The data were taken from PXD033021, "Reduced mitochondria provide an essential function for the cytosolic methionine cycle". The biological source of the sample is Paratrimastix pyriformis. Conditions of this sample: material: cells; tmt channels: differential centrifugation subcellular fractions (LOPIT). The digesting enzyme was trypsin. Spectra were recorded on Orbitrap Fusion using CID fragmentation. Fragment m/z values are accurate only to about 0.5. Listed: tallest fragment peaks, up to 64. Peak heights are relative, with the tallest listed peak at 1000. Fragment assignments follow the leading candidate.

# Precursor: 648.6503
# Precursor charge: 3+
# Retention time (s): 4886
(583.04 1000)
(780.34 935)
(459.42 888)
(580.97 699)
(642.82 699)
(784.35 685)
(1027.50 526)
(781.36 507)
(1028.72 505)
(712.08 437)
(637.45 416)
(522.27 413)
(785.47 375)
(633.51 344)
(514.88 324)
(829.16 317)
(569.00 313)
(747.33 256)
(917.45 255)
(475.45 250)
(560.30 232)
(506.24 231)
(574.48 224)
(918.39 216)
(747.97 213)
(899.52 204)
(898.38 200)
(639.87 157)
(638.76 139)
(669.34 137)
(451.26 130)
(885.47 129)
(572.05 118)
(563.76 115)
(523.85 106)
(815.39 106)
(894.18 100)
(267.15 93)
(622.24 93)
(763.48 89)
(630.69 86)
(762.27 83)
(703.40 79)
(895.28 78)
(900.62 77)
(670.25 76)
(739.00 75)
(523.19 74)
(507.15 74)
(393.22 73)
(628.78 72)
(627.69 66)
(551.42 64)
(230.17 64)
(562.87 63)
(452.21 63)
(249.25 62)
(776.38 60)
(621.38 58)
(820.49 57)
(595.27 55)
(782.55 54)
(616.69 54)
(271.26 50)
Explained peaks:
451.26 y3 +YLR
522.27 y4 +A
780.34 y6 +EE
917.45 y7 +H
459.42 y7^2
523.85 y8^2 +E
580.97 y9^2 +N
776.38 y12^2 +LYD
393.22 b1 +[+229.1629]-Y
506.24 b2 +L
669.34 b3 +Y
784.35 b4 +D
898.38 b5 +N
1027.50 b6 +E
583.04 b7^2 +H
712.08 b9^2 +EE
747.33 b10^2 +A
829.16 b11^2 +Y
885.47 b12^2 +L
642.82 precursor-H2O^3
507.15 b2 isotope
523.19 y4 isotope
670.25 b3 isotope
781.36 y6 isotope
785.47 b4 isotope
Matches: {"[+229.1629]-YLYDNEHEEAYLR": 0.99}
Modified residues: a TMT 6/10/11-plex tag on the N-terminus
Monoisotopic mass: 1942.9264 Da
Precursor error: +1.4 ppm
Share of listed intensity explained: 63%
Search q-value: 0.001
From protein: Centromere/microtubule-binding protein cbf5 (PAPYR_3224, A0ABQ8UN45)
Protein positions: 249-261
Taxon: Paratrimastix pyriformis
Neutral mass: 1942.929 Da
Residues the ladder does not order: none